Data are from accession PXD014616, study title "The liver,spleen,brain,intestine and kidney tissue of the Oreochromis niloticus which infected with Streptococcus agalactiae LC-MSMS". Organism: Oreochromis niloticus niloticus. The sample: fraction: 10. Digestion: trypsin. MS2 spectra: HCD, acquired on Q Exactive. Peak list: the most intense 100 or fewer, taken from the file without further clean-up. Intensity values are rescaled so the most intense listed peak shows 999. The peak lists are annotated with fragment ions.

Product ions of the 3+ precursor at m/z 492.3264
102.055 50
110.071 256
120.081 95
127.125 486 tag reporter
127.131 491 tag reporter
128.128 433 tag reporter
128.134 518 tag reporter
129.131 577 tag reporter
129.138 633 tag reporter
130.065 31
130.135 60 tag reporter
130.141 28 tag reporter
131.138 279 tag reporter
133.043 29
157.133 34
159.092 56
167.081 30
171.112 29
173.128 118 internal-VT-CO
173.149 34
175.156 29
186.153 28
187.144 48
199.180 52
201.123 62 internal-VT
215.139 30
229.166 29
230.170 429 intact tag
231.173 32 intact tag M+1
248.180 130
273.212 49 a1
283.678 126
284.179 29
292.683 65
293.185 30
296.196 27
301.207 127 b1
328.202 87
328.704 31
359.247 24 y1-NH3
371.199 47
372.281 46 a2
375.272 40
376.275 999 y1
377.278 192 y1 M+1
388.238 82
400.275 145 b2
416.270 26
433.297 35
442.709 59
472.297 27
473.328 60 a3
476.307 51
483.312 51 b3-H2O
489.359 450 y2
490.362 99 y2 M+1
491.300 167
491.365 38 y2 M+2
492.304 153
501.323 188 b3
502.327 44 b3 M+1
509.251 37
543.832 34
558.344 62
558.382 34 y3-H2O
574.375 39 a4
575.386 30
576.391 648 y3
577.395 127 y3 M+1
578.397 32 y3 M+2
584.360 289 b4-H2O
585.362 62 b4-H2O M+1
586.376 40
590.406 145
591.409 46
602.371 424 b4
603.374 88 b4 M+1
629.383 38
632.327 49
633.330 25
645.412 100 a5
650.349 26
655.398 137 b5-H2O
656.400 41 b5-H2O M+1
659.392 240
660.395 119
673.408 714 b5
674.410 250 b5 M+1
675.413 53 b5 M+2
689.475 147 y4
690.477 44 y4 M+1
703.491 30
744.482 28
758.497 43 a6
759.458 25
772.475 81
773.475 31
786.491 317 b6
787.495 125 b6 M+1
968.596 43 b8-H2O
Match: [TMT6plex]-AVTTALLSLK[TMT6plex] (0.99)
Mods: a TMT 6/10/11-plex tag on the N-terminus and a TMT 6/10/11-plex tag on K10; Calculated monoisotopic mass: 1473.9536 Da; Precursor mass error: +2.5 ppm; Share of listed intensity explained: 77%; Bond coverage: 9 of 9; Organism: Oreochromis niloticus; Neutral mass: 1473.957 Da